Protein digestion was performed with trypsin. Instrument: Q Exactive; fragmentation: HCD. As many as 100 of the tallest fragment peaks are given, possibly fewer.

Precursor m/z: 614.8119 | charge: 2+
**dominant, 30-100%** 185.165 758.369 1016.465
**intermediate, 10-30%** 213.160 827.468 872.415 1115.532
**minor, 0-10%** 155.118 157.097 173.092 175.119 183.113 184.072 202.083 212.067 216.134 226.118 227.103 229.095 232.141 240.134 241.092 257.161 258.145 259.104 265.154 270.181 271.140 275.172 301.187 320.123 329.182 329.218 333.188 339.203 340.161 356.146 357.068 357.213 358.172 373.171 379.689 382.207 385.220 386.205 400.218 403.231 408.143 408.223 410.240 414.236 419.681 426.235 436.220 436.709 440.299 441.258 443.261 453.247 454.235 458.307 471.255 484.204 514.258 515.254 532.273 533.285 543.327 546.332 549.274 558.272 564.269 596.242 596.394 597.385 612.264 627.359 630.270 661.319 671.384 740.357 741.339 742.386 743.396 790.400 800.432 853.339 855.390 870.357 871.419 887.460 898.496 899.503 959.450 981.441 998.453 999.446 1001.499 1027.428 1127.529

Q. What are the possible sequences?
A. IVGSNPEEQQK [99%]

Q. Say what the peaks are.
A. 157.097 [internal VG], 184.072 [internal SN-H2O], 185.165 [a_2], 202.083 [internal SN], 213.160 [b_2], 227.103 [internal PE], 241.092 [internal GSN-H2O], 257.161 [y_2-H2O], 258.145 [y_2-NH3], 259.104 [internal GSN], 270.181 [b_3], 275.172 [y_2], 329.218 [a_4], 339.203 [b_4-H2O], 356.146 [internal PEE], 357.213 [b_4], 358.172 [internal VGSN], 379.689 [y_6(2+)], 385.220 [y_3-H2O], 386.205 [y_3-NH3], 403.231 [y_3], 436.709 [y_7(2+)], 443.261 [a_5], 453.247 [b_5-H2O], 454.235 [b_5-NH3], 471.255 [b_5], 484.204 [internal PEEQ], 514.258 [y_4-H2O], 532.273 [y_4], 558.272 [y_10(2+)], 612.264 [internal PEEQQ], 661.319 [y_5], 740.357 [y_6-H2O], 741.339 [y_6-NH3], 758.369 [y_6], 855.390 [y_7-NH3], 872.415 [y_7], 959.450 [y_8], 998.453 [y_9-H2O], 999.446 [y_9-NH3], 1016.465 [y_9], 1115.532 [y_10]

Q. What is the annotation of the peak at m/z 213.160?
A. It is b_2 at m/z 213.160: the first 2 residues (IV), charge 1+.

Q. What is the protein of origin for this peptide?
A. Eukaryotic translation initiation factor 5B (LOC104236592, A0A1U7XD98, Nicotiana sylvestris), residues 1329 to 1339 (not unique: other genes encoding it, 2).